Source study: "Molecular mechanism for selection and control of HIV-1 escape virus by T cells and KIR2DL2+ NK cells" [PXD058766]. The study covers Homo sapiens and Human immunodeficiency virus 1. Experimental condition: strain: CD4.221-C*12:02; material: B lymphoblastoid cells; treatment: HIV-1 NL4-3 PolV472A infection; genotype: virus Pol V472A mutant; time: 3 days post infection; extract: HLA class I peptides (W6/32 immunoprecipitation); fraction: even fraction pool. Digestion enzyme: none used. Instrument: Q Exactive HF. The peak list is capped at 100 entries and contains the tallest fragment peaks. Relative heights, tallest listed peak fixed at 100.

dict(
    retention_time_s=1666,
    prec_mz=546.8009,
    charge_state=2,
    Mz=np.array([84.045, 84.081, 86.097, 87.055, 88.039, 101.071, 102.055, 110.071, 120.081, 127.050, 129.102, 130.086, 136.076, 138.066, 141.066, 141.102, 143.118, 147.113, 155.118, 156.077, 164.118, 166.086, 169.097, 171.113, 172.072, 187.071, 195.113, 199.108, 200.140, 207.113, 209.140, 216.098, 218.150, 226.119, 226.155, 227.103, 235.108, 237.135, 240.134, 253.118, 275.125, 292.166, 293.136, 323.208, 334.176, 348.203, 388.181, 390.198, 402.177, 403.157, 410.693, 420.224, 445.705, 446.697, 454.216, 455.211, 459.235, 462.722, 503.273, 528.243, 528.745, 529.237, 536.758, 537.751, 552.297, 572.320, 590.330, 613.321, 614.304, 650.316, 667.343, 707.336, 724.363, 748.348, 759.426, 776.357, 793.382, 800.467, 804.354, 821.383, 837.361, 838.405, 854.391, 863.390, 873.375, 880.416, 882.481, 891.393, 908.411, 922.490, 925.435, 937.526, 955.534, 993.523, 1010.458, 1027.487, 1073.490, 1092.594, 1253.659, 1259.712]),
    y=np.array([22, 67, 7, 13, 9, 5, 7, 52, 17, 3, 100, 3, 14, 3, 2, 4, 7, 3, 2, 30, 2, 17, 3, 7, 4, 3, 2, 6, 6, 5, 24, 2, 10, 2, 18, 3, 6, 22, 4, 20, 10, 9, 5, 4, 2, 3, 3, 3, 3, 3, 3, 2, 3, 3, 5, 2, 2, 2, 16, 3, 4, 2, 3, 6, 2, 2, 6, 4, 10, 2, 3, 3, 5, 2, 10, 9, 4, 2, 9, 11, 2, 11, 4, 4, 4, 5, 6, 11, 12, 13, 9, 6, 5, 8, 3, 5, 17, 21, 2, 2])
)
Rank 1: VAYKQPIHH - confident
PTMs: none
Formula: C51H77N15O12
Monoisotopic mass: 1091.5876 Da
Mass error: -0.3 ppm
Matched intensity: 38%
Protein match: DmX-like protein 2 (DMXL2, Q8TDJ6)
Location: 1084-1092
Peak identities:
mz,ion
84.045,imm Q-NH3
84.081,imm K-NH3
86.097,imm L/I
101.071,imm Q
110.071,imm H
136.076,imm Y
138.066,y1-H2O
143.118,a2
156.077,y1
171.113,b2
275.125,y2-H2O
293.136,y2
334.176,b3
348.203,internal PIH
420.224,internal YKQ
503.273,y4
572.320,b5-H2O
590.330,b5
614.304,y5-NH3
759.426,y6
800.467,b7
922.490,y7
937.526,b8
993.523,y8
1092.594,prec